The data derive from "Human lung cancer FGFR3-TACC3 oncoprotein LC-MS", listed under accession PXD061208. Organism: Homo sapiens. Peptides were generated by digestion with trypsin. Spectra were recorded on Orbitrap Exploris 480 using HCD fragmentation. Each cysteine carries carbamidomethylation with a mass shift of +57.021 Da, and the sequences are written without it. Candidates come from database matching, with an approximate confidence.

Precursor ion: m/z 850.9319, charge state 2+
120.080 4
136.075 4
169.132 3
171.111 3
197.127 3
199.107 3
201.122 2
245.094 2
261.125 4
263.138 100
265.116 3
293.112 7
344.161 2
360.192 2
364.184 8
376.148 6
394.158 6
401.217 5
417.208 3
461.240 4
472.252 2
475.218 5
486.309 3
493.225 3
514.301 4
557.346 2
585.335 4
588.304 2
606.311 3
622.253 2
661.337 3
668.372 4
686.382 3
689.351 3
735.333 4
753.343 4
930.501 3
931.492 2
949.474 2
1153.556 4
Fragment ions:
* 263.138 = y2 +PF
* 364.184 = y3 +T
* 293.112 = b2 +YE
* 394.158 = b3 +T
* 493.225 = b4 +V
* 606.311 = b5 +I
* 753.343 = b6 +M(+15.99)
* 949.474 = b8 +PV
* 1153.556 = b10 +FG
* 417.208 = y4-H2O
* 930.501 = y9-H2O
* 376.148 = b3-H2O
* 475.218 = b4-H2O
* 588.304 = b5-H2O
* 689.351 = b6-CH4SO
* 735.333 = b6-H2O
* 265.116 = a2
* 169.132 = int PV-CO
* 171.111 = int GI
* 197.127 = int PV
* 199.107 = int TP
* 201.122 = int TV
* 245.094 = int M(+15.99)P
* 261.125 = int IM(+15.99)
* 344.161 = int M(+15.99)PV
* 360.192 = int VIM(+15.99)
* 401.217 = int PVFG
* 461.240 = int TVIM(+15.99)
* 514.301 = int PVFGI
* 585.335 = int PVFGIA
* 120.080 = imm F
* 136.075 = imm Y
Putative IDs:
  YETVIM(+15.99)PVFGIATPF (prob. 99%)
Elemental formula: C82H121N15O22S | Mass error: -2.3 ppm | Share of listed intensity explained: 91% | Bond coverage: 9 of 14 | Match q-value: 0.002 | Taxon: Homo sapiens | Cleavage: one end was not made by the enzyme